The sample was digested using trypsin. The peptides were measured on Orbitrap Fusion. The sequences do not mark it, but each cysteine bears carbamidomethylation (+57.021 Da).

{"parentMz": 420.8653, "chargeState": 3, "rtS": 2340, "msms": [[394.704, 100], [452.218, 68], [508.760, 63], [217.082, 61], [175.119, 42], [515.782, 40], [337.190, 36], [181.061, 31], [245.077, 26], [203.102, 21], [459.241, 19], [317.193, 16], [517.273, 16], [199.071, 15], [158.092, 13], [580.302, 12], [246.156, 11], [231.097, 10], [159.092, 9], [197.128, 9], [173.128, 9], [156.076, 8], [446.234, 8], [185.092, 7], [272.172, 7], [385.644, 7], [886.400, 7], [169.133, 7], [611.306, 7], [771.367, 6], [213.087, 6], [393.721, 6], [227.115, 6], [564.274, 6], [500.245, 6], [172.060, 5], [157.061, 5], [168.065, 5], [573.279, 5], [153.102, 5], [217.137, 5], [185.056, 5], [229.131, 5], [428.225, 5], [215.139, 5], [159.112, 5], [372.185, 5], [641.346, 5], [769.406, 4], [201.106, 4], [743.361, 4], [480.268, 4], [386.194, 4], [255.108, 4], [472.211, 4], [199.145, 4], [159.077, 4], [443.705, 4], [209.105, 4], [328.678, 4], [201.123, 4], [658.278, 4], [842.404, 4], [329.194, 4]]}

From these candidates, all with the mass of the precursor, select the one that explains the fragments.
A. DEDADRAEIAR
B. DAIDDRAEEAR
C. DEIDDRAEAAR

Candidate C.

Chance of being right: 99%
Assigned peaks: 158.092 is y1-NH3, 175.119 is y1, 217.082 is a2, 229.131 is y2-NH3, 245.077 is b2, 246.156 is y2, 317.193 is y3, 328.678 is y6-NH3++, 337.190 is y6++, 386.194 is y7-NH3++, 394.704 is y7++, 428.225 is y4-H2O, 443.705 is y8-NH3++, 446.234 is y4, 452.218 is y8++, 472.211 is internal DRAE, 500.245 is y5-NH3, 508.760 is y9++, 517.273 is y5, 564.274 is y10-H2O++, 573.279 is y10++, 771.367 is y7-NH3, 886.400 is y8-NH3